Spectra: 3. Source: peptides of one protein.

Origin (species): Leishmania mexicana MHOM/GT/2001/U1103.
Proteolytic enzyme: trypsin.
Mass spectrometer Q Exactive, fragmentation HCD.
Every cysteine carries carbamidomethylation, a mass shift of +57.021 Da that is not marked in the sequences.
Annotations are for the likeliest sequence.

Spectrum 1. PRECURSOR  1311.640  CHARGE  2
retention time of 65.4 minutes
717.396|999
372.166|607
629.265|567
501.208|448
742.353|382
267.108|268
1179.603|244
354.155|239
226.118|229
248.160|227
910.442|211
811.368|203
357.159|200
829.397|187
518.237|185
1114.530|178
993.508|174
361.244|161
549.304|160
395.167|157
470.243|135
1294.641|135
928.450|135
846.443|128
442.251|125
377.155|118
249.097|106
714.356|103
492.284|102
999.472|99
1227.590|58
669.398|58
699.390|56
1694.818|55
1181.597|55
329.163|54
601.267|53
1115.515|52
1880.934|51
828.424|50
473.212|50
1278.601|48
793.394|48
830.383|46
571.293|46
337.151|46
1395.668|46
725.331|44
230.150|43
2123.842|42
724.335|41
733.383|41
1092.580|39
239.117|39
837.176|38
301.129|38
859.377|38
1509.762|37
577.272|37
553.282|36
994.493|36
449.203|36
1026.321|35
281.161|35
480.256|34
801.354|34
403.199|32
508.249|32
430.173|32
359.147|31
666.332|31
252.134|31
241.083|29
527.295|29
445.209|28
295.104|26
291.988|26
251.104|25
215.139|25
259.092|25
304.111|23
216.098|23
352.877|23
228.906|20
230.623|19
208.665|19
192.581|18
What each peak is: 717.396 y_7+, 372.166 b_3+, 629.265 b_5+, 501.208 b_4+, 742.353 b_6+, 267.108 HE internal, 1179.603 y_11+, 354.155 b_3-H2O+, 226.118 PAG internal, 248.160 y_2+, 910.442 b_8-H2O+, 811.368 b_7-H2O+, 357.159 PAGM internal, 829.397 b_7+, 1114.530 b_10+, 993.508 y_9+, 361.244 y_3+, 549.304 y_5+, 395.167 HEQ internal, 470.243 PAGML internal, 1294.641 y_12+, 928.450 b_8+, 846.443 y_8+, 377.155 HEQ-H2O internal, 249.097 HE-H2O internal, 714.356 a_6+, 492.284 y_4+, 999.472 b_9+, 1227.590 b_11+, 699.390 y_7-H2O+, 1694.818 y_16+, 601.267 a_5+, 1880.934 y_18+, 828.424 y_8-H2O+, 473.212 a_4+, 571.293 PAGMLT internal, 1395.668 y_13+, 725.331 b_6-NH3+, 230.150 y_2-H2O+, 724.335 b_6-H2O+, 1092.580 y_10+, 301.129 YH internal, 449.203 N(+0.98)SVF internal, 403.199 GMLT internal, 508.249 HEQL internal, 430.173 YHE internal, 445.209 FEPA internal, 215.139 IT internal, 304.111 TN(+0.98)S internal
Call: AYHEQLSVADITN(+0.98)SVFEPAGMLTK
How sure: almost certain

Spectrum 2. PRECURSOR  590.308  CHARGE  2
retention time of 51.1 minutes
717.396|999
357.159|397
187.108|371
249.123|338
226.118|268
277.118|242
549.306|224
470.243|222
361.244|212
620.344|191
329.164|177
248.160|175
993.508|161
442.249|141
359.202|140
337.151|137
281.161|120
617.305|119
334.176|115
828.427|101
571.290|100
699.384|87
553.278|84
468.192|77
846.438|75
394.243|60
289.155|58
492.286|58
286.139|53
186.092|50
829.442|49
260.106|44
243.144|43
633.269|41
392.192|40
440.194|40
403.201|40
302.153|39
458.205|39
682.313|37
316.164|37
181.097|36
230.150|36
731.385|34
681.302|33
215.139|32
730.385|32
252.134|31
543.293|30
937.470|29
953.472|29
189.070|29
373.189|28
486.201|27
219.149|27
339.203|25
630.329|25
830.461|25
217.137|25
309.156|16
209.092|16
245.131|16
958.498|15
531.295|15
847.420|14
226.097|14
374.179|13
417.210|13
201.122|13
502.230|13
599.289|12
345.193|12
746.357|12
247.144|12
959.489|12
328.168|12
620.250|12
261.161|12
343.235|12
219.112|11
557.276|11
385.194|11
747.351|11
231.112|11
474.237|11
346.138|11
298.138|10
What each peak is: 717.396 y_7+, 357.159 PAGM internal, 187.108 b_2+, 249.123 FE-CO internal, 226.118 PAG internal, 277.118 FE internal, 549.306 y_5+, 470.243 PAGML internal, 361.244 y_3+, 620.344 y_6+, 248.160 y_2+, 993.508 y_9+, 359.202 y_7++, 334.176 b_3+, 828.427 y_8-H2O+, 571.290 PAGMLT internal, 699.384 y_7-H2O+, 846.438 y_8+, 492.286 y_4+, 260.106 AGM internal, 403.201 GMLT internal, 302.153 GML internal, 316.164 b_3-H2O+, 230.150 y_2-H2O+, 215.139 LT internal, 189.070 GM internal, 373.189 AGML internal, 219.149 VF-CO internal, 217.137 ML-CO internal, 245.131 ML internal, 531.295 y_5-H2O+, 247.144 VF internal, 343.235 y_3-H2O+, 298.138 EPA internal
Call: SVFEPAGMLTK
How sure: almost certain

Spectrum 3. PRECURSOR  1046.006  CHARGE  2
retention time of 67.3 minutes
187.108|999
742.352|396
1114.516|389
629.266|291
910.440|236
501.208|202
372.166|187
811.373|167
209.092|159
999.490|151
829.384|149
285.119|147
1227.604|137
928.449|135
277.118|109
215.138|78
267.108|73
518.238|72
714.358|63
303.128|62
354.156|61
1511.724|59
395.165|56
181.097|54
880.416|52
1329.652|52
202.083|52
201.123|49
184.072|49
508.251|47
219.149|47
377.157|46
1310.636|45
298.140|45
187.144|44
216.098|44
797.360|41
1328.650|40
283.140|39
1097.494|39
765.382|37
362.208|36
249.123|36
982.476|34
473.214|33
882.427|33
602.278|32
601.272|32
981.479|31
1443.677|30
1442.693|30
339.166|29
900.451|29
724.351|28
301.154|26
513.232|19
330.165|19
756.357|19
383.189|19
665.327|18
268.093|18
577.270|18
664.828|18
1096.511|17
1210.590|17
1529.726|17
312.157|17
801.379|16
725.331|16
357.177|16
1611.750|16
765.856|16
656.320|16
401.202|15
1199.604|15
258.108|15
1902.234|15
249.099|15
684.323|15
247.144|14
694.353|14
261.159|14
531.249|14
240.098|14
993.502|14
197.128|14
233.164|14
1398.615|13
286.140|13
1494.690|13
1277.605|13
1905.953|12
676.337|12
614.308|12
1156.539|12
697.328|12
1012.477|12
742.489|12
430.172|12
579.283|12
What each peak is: 187.108 y_2+, 742.352 b_6+, 1114.516 b_10+, 629.266 b_5+, 910.440 b_8-H2O+, 501.208 b_4+, 372.166 b_3+, 811.373 b_7-H2O+, 999.490 b_9+, 829.384 b_7+, 285.119 TNS-H2O internal, 1227.604 b_11+, 928.449 b_8+, 277.118 FE internal, 215.138 IT internal, 267.108 HE internal, 714.358 a_6+, 303.128 TNS internal, 354.156 b_3-H2O+, 1511.724 b_14-H2O+, 395.165 HEQ internal, 1329.652 b_12+ isotope, 202.083 NS internal, 201.123 LS internal, 184.072 NS-H2O internal, 508.251 HEQL internal, 219.149 VF-CO internal, 377.157 HEQ-H2O internal, 1310.636 b_12-H2O+, 298.140 y_3-H2O+, 187.144 IT-CO internal, 216.098 TN internal, 1328.650 b_12+, 1097.494 b_10-NH3+, 249.123 FE-CO internal, 982.476 b_9-H2O+ isotope, 473.214 a_4+, 601.272 a_5+, 981.479 b_9-H2O+, 1442.693 b_13+, 330.165 DIT internal, 756.357 b_14-H2O++, 665.327 b_12++ isotope, 664.828 b_12++, 1096.511 b_10-H2O+, 1529.726 b_14+, 312.157 DIT-H2O internal, 725.331 b_6-NH3+, 656.320 b_12-NH3++, 401.202 ADIT internal, 1199.604 a_11+, 258.108 EQ internal, 249.099 HE-H2O internal, 247.144 VF internal, 240.098 EQ-H2O internal, 197.128 IT-H2O internal, 286.140 VAD internal, 614.308 b_11++, 430.172 YHE internal
Call: AYHEQLSVADITNSVFEPA
How sure: almost certain

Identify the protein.
Tubulin alpha chain (LMXM_13_0280, E9AP62).

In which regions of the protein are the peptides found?
AYHEQLSVADITNSVFEPA (378-396), AYHEQLSVADITNSVFEPAGMLTK (378-401), SVFEPAGMLTK (391-401).

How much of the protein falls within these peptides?
Out of 548 residues, 24; that is 4%.